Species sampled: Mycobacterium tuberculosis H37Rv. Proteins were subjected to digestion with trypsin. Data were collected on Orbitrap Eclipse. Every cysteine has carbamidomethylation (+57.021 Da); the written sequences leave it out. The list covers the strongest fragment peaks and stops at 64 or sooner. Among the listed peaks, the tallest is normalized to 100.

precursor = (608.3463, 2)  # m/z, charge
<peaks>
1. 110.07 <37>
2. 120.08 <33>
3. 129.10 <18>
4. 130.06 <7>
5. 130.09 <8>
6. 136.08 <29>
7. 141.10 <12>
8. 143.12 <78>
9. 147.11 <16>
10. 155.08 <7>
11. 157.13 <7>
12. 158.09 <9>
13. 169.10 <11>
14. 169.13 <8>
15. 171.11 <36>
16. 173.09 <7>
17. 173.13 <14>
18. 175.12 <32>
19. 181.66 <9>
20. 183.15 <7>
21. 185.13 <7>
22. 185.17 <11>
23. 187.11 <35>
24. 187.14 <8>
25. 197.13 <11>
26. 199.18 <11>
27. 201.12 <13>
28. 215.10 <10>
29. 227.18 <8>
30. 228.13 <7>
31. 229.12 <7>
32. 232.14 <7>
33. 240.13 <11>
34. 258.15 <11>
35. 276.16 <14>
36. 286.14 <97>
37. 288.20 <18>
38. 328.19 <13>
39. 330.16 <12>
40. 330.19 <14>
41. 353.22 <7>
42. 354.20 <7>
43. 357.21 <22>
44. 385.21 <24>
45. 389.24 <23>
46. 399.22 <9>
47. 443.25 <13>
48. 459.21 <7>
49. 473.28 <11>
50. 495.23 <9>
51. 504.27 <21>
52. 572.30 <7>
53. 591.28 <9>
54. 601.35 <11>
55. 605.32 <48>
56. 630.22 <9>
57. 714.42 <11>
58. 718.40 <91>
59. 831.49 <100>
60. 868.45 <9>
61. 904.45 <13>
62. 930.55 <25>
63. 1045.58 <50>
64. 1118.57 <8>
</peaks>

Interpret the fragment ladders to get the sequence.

The precursor sits at m/z 608.3463 with charge 2+, so the neutral mass is 1214.678 Da.

Series: y; read from: C-terminus; start: water plus a proton (19.018):
y1 147.11: +128.09 = K
y2 276.16: +129.05 = E
y3 389.24: +113.08 = L/I
y4 504.27: +115.03 = D
y5 605.32: +101.05 = T
y6 718.40: +113.08 = L/I
y7 831.49: +113.09 = L/I
y8 930.55: +99.06 = V
y9 1045.58: +115.03 = D
Last y ion to whole peptide (MH+): 170.11 = possibly A + V, or G + L/I (order not shown)

b series read N-terminus first; origin at a proton (1.007):
b2 171.11: +170.10 = possibly A + V, or G + L/I (order not shown)
b3 286.14: +115.03 = D
b4 385.21: +99.07 = V

These steps get as far as <gap 170.10>DVLLTDLEK, leaving the gaps open. I and L are not distinguished.

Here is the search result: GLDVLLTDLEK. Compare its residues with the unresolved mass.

170.10 Da is GL, whose residues add up to 170.106.
Peptide mass: 1214.676 Da (calculated).

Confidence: very high
Assigned peaks: 147.11 -> y1, 276.16 -> y2, 389.24 -> y3, 504.27 -> y4, 605.32 -> y5, 718.40 -> y6, 831.49 -> y7, 930.55 -> y8, 1045.58 -> y9, 171.11 -> b2, 286.14 -> b3, 385.21 -> b4, 129.10 -> y1-H2O, 130.09 -> y1-NH3, 143.12 -> a2, 258.15 -> a3, 357.21 -> a4, 187.11 -> int DV-CO, 199.18 -> int LL-CO, 201.12 -> int LD-CO, 215.10 -> int DV, 227.18 -> int LL, 229.12 -> int LD, 328.19 -> int LDV, 443.25 -> int LLTD, 459.21 -> int TDLE